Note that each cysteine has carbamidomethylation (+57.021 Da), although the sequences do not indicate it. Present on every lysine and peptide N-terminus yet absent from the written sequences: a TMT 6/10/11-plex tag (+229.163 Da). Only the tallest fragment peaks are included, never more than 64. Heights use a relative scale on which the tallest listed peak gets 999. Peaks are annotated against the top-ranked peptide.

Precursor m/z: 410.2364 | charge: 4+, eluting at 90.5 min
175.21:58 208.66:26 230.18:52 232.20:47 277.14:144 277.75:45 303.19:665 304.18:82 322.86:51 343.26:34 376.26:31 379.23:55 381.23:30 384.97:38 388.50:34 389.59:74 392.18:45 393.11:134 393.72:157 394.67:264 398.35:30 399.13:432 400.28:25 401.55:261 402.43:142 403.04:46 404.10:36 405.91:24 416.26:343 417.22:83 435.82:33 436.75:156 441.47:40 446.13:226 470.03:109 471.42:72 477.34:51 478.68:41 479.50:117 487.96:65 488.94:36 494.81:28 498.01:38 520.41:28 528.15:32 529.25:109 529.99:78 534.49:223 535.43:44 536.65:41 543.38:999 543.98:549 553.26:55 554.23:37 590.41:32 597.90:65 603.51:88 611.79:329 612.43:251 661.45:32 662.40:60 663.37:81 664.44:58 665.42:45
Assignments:
ion	m/z
y1	175.21
y2	232.20
y3	303.19
y4	416.26
y5++	277.14
b6++	479.50
b7++	543.38
b8++	611.79
b9+++	446.13
b7-H2O++	534.49
y4 13C	417.22
Possible sequences:
1) REELLSQHLAGR	0.99
Calculated mass: 1636.9212 Da; Mass error: -2.9 ppm; Explained intensity: 42%; Backbone bonds with an ion: 6 of 11; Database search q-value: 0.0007; Protein: Epiplakin 1 (Eppk1, A0A8I6AHY5); Species: Rattus norvegicus; Observed mass: 1636.916 Da; Order taken from the database: R1-S6

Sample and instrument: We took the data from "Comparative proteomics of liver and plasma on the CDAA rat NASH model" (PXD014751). Species of origin: Rattus norvegicus. The peptides come from proteins digested with trypsin. Note that the data were acquired on Orbitrap Fusion Lumos with CID fragmentation. Fragment tolerance: 0.5 m/z.